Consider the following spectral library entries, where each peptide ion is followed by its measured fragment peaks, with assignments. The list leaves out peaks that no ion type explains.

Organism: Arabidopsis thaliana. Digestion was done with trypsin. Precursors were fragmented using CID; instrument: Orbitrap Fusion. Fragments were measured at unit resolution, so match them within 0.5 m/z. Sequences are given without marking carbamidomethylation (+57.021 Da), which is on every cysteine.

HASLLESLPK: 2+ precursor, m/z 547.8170
  209.1 2248 <b2+>
  244.2 2185 <y2+>
  444.3 895 <y4+>
  522.3 703 <b5+>
  538.8 10000 <prec-H2O++>
  833.4 857 <b8-H2O+>
  851.5 993 <b8+>
  868.5 629 <y8-H2O+>
  886.5 3353 <y8+>
  957.6 868 <y9+>
P(correct): 99%